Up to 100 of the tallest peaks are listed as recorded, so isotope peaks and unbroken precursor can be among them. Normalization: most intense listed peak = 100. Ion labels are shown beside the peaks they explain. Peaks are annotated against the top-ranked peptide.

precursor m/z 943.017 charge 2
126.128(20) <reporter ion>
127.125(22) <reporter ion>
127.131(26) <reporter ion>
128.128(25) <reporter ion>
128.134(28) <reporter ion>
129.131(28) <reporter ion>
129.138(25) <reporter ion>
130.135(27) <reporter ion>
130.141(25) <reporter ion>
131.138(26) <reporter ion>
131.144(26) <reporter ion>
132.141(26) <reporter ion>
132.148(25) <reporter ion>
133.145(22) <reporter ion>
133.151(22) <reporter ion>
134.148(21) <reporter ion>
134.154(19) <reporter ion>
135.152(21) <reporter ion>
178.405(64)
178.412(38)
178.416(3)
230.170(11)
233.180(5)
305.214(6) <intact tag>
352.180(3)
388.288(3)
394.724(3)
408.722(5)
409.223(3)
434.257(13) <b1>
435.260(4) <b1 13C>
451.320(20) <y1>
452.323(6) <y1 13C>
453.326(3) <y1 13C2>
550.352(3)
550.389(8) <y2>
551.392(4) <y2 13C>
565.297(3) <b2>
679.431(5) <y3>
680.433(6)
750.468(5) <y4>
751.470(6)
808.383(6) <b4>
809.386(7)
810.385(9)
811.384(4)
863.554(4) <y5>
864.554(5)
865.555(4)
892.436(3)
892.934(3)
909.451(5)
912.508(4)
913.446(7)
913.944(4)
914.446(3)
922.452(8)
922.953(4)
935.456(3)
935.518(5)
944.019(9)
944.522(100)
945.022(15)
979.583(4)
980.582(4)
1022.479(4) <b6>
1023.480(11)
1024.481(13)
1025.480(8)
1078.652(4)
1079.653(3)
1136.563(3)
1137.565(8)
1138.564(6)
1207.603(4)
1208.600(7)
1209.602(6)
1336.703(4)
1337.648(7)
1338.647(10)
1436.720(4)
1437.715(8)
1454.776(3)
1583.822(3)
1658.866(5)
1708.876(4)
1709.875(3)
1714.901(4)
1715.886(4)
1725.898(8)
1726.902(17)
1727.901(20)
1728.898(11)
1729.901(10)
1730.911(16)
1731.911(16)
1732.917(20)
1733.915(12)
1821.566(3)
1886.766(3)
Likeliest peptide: (tmtpro)-EMQDVDLAEVK(tmtpro) (good)
Explained intensity: 45% | Bond coverage: 8 of 10 | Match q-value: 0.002 | From protein: Protein NDRG1 (NDRG1, Q92597) | Position in protein: 4-14 | Organism: Homo sapiens | Stretches of unproven order: Q3-D4, V5-D6

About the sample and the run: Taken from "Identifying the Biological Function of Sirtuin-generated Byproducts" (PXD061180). The sample was prepared from Homo sapiens. Conditions of this sample: strain: HCT116; material: cell lysate; extract: soluble fraction after 48-58 °C heat gradient; multiplexed treatments: water control, O-acetyl-ADP-ribose, ADP-ribose, nicotinamide, NAD, AMP (1 mM each). Digest: trypsin. Note that the data were acquired on Orbitrap Fusion Lumos with HCD fragmentation.